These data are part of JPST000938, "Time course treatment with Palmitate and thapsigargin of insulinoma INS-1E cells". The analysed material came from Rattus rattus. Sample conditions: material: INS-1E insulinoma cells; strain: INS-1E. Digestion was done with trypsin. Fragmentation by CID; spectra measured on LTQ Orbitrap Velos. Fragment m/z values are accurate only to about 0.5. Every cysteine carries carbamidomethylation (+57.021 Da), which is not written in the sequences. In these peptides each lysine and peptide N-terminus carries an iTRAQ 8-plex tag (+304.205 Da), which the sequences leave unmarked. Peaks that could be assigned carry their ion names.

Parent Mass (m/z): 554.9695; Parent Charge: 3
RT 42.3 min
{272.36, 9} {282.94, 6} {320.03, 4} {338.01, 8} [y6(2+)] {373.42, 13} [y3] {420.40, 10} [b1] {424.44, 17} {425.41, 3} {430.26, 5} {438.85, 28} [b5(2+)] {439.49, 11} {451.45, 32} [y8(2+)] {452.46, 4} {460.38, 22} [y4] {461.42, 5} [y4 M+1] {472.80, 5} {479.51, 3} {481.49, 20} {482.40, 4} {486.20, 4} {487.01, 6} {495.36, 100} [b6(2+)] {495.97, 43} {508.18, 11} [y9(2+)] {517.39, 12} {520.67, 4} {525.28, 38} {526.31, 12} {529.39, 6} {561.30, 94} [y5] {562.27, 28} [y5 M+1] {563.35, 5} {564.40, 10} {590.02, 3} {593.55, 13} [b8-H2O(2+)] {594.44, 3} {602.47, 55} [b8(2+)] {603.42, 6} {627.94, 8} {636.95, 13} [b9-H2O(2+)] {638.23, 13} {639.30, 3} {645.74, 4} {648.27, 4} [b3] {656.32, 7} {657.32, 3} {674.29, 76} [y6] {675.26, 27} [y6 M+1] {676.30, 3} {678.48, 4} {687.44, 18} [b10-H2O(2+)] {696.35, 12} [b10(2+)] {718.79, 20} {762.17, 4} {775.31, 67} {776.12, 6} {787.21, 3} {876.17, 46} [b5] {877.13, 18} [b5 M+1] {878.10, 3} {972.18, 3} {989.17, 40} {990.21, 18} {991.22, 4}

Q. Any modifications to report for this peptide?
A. No, none to report.

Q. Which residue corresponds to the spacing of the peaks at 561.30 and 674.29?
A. Gap: 112.99 | Match: leucine or isoleucine (L/I) | Residue mass: 113.08

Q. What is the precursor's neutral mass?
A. (m/z − 1.00728) × 3 = 1661.887 Da.

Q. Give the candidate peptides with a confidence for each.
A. DIDNNLITSTPR (near certain)

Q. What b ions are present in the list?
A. b1, b3, b5, b6, b8 and b10.

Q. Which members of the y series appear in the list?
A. y3, y4, y5, y6, y8 and y9.

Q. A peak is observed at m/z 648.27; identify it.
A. Peak at m/z 648.27, assigned b3: the first 3 residues (DID), charge 1+.